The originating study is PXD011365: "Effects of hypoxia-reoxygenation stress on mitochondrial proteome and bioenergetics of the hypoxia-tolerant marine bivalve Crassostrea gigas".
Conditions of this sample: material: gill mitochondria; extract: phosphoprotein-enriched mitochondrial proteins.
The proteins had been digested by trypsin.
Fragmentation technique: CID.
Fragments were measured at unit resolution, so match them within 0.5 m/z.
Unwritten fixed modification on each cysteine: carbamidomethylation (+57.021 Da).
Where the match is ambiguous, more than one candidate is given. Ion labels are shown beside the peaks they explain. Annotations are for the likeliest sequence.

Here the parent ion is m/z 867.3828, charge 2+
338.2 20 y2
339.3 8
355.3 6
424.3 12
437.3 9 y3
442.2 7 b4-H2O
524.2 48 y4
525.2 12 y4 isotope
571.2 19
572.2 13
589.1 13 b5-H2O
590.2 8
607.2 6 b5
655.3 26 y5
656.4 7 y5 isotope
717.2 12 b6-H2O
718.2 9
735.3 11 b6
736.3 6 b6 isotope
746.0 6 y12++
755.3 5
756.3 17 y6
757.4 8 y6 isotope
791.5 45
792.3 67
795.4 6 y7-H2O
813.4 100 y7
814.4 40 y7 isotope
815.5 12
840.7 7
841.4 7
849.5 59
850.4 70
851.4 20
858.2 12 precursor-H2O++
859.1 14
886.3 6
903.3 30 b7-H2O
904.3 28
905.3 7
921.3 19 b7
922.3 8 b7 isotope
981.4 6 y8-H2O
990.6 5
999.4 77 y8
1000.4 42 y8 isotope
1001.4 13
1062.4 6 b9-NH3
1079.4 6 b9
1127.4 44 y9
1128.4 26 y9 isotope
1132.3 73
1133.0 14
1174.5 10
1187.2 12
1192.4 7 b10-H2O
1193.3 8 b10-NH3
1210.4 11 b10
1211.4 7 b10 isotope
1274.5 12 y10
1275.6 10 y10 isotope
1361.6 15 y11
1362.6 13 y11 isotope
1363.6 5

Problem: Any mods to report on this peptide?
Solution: No, none to report.

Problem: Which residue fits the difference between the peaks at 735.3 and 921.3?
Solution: The difference is 186.0, which corresponds to tryptophan (W), residue mass 186.1.

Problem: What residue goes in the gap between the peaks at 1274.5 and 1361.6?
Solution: gap=87.1; residue=serine (S); residue mass=87.0

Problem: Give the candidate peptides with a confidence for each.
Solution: ENESFQWGTMSVYR
P(correct): 99%